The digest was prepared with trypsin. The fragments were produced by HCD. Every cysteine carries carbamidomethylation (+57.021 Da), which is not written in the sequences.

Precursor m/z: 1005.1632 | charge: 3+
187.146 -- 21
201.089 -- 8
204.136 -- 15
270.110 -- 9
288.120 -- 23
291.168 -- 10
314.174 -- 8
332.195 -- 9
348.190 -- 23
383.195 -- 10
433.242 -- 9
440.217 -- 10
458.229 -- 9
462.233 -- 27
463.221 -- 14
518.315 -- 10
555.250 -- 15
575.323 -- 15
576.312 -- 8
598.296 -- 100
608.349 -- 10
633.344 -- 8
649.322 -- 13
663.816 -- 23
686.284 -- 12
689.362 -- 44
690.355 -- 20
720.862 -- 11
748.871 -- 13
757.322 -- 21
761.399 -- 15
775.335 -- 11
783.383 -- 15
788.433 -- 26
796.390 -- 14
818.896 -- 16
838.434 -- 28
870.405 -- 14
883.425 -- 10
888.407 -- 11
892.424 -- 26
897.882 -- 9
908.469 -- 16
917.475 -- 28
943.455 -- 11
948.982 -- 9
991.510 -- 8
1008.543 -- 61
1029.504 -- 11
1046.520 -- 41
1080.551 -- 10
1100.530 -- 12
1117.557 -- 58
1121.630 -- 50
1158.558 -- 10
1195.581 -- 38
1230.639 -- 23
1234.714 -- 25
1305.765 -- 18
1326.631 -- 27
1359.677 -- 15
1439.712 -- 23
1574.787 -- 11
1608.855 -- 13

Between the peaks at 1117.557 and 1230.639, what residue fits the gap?
Observed difference: 113.082. Matching residue: leucine or isoleucine (L/I). Residue mass: 113.084.

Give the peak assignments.
598.296 -> b(11)^2, 1117.557 -> y(11), 689.362 -> y(7), 1046.520 -> y(10), 1195.581 -> b(11), 917.475 -> y(9), 1326.631 -> b(12), 462.233 -> y(5), 788.433 -> y(8), 892.424 -> b(17)^2, 1439.712 -> b(13), 348.190 -> y(4), 288.120 -> int TAD, 1230.639 -> y(12), 663.816 -> b(12)^2, 908.469 -> b(8), 818.896 -> b(16)-H2O^2, 1359.677 -> y(13), 761.399 -> b(7), 204.136 -> y(2), 575.323 -> y(6), 783.383 -> b(15)-H2O^2, 748.871 -> b(14)^2, 1100.530 -> y(11)-NH3, 1574.787 -> y(16), 1029.504 -> y(10)-NH3, 1080.551 -> b(10), 291.168 -> y(3), 518.315 -> b(5), 883.425 -> b(17)-H2O^2, 270.110 -> int TAD-H2O, 633.344 -> b(6), 314.174 -> int AEL, 991.510 -> b(9)-H2O, 201.089 -> int AE

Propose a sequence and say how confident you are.
PVAHIDQFTADMLGSAELAEEVNLNGSGK (high)

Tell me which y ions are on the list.
y2, y3, y4, y5, y6, y7, y8, y9, y10, y11, y12, y13 and y16.

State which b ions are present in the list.
b5, b6, b7, b8, b10, b11, b12, b13, b14 and b17.